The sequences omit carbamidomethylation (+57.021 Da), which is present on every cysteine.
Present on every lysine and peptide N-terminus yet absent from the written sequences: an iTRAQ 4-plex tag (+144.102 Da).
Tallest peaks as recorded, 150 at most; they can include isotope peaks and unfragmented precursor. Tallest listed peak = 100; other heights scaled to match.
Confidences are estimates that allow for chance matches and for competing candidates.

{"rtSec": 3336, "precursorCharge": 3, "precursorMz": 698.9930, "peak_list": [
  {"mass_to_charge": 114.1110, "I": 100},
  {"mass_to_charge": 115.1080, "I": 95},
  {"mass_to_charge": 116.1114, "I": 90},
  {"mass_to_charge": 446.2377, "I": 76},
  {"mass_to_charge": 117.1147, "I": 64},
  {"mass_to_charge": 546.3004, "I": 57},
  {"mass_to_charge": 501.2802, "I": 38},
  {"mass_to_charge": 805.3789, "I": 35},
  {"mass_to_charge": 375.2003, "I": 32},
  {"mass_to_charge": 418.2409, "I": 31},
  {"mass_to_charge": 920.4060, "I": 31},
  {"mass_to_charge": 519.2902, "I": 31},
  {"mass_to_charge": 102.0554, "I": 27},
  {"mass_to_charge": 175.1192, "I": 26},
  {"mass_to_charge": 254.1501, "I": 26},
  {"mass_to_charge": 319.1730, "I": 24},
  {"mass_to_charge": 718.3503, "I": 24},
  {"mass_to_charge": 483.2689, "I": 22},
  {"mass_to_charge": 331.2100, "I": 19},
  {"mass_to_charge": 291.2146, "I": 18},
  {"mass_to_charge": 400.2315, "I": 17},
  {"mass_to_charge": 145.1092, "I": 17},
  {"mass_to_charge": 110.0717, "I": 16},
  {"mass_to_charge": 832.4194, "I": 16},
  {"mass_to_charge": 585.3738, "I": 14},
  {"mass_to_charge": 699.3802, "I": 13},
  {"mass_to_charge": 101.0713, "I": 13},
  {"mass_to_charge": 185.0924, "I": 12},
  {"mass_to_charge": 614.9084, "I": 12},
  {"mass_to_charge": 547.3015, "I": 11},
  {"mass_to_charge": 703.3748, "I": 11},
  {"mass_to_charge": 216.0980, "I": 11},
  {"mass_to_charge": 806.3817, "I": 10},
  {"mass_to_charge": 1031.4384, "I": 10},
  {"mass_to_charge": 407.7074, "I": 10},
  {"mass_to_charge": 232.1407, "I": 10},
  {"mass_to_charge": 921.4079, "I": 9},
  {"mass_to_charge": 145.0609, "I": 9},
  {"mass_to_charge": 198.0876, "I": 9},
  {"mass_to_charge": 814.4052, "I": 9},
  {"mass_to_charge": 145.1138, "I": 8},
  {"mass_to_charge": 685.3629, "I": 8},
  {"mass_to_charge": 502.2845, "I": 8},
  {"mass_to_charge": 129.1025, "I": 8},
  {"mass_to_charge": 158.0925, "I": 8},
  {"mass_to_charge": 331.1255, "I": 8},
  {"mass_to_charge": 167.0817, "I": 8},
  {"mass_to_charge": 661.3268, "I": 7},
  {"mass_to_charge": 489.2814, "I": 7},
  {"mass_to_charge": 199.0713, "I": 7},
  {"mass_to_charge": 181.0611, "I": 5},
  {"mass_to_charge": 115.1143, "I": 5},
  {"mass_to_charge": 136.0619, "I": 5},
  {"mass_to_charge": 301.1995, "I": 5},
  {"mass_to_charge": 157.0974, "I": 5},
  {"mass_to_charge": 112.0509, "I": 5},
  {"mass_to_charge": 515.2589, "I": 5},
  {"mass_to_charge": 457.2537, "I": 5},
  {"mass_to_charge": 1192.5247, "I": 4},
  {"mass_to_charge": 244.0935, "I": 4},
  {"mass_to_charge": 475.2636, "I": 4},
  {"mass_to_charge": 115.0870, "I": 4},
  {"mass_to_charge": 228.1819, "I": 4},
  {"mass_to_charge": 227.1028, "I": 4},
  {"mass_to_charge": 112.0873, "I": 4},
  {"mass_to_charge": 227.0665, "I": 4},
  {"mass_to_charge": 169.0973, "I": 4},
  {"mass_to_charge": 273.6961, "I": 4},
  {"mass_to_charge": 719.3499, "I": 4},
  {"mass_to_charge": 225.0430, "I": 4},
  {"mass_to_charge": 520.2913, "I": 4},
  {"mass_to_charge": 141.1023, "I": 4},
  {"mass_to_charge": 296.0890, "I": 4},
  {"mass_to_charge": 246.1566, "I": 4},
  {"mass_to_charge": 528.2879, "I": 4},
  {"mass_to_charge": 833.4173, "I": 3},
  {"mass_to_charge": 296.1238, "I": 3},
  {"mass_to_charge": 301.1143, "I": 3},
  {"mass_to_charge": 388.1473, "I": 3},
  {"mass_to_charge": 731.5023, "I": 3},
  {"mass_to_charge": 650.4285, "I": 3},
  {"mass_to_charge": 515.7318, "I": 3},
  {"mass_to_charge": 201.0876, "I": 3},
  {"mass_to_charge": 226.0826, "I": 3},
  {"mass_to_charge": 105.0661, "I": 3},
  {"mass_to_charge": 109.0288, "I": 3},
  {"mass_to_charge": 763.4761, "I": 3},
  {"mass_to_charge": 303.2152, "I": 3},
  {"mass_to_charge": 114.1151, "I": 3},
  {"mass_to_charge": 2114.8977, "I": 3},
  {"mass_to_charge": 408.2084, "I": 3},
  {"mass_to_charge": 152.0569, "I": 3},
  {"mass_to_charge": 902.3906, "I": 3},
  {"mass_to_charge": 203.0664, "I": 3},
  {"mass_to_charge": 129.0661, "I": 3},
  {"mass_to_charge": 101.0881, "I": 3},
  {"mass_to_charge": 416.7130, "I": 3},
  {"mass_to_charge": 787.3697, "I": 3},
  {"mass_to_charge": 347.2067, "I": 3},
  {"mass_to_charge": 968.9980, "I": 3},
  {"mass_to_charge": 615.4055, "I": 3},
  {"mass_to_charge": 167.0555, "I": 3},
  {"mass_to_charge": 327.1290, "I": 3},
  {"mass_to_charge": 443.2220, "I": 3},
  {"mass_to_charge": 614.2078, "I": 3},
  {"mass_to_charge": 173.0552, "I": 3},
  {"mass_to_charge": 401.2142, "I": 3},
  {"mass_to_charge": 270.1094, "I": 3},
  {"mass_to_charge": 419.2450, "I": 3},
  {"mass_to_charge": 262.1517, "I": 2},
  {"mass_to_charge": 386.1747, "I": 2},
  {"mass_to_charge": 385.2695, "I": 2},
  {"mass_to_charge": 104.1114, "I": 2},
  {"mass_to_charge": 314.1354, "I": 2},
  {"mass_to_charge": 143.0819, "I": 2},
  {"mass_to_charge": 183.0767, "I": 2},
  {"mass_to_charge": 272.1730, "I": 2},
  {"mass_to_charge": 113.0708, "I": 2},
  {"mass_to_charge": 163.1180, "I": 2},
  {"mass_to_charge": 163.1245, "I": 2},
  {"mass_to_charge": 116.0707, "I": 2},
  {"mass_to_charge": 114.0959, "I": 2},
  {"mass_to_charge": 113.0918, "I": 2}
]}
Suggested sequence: SVSTPSEAGSQDSGDGAVGSR
Confidence in the match: 0.99
Also possible: none
PTMs: only the fixed ones; Theoretical neutral mass: 2093.9583 Da; Explained intensity: 71%; Bond coverage: 16 of 20; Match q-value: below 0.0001; Stretches of unproven order: P5-S6, G9-Q11, A17-V18
Assigned peaks:
101.0713 imm Q
102.0554 imm E
112.0873 imm R-NH3
114.1110 reporter ion
114.1151 reporter ion
115.1080 reporter ion
115.1143 reporter ion
116.1114 reporter ion
117.1147 reporter ion
129.0661 internal-AG
129.1025 internal-VG-CO
145.0609 internal-GS
145.1092 tag ion
157.0974 internal-VG
158.0925 y1-NH3
167.0817 internal-PS-H2O
173.0552 internal-GD
175.1192 y1
183.0767 internal-EA-H2O
185.0924 internal-PS
198.0876 internal-SQ-H2O
201.0876 internal-EA
203.0664 internal-DS
216.0980 internal-SQ
232.1407 b1
244.0935 internal-QD
262.1517 y2
296.1238 internal-PSE-H2O
301.1143 internal-GDGA
303.2152 a2
314.1354 internal-PSE
319.1730 y3
331.1255 internal-SQD
331.2100 b2
388.1473 internal-GSQD
400.2315 b3-H2O
401.2142 y4-NH3
418.2409 b3
419.2450 b3 isotope
489.2814 y5
501.2802 b4-H2O
502.2845 b4-H2O isotope
515.7318 y11-H2O 2+
519.2902 b4
520.2913 b4 isotope
528.2879 y6-H2O
546.3004 y6
547.3015 y6 isotope
661.3268 y7
685.3629 b6-H2O
703.3748 b6
718.3503 y8
719.3499 y8 isotope
787.3697 y9-H2O
805.3789 y9
806.3817 y9 isotope
814.4052 b7-H2O
832.4194 b7
833.4173 b7 isotope
902.3906 y10-H2O
920.4060 y10
921.4079 y10 isotope
1031.4384 y11-NH3
1192.5247 y13

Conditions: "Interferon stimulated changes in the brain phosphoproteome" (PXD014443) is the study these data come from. The origin of the sample is Mus musculus. The study asks how type I interferon (IFN-α) changes protein phosphorylation in the brain. Primary mouse microglia and astrocytes were treated with IFN-α for 0, 5, 15 and 30 min, and cerebella of transgenic GIFN39 mice with brain-targeted IFN-α production were compared with wild-type mice. Conditions were multiplexed with isobaric labels, and peptides were split into phospho-enriched and non-phosphorylated populations with HILIC fractionation. Peptides were generated by digestion with trypsin. The measurements were made on Q Exactive.